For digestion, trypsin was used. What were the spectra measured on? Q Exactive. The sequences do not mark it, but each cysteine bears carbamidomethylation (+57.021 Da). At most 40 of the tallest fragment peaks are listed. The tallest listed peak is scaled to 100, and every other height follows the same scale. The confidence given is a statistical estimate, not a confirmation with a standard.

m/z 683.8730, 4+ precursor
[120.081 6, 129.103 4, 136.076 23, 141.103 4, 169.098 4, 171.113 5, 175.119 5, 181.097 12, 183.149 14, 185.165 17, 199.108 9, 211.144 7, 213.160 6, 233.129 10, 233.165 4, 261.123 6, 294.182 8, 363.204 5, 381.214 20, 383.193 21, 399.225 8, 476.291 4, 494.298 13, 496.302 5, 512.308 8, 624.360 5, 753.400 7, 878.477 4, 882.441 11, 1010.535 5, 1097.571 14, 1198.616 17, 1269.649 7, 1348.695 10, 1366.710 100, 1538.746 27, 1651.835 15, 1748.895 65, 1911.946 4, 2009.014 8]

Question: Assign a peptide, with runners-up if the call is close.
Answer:
1. IVPTISIPYPLGDPATSKEEQHALR (99%)

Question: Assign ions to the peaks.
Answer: 136.076: imm(Y); 141.103: PA-CO internal; 169.098: PA internal; 171.113: LG internal; 175.119: y1; 181.097: PT-H2O internal; 183.149: IP-CO internal; 185.165: a2; 199.108: PT internal; 211.144: IP internal; 213.160: b2; 233.129: PY-CO internal; 261.123: PY internal; 383.193: PLGD internal; 399.225: PTIS internal; 496.302: y4; 512.308: PTISI internal; 624.360: y5; 753.400: y6; 882.441: y7; 1010.535: y8; 1097.571: y9; 1198.616: y10; 1269.649: y11; 1348.695: y12-H2O; 1366.710: y12; 1538.746: y14; 1651.835: y15; 1748.895: y16; 1911.946: y17; 2009.014: y18

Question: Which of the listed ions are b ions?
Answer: b2.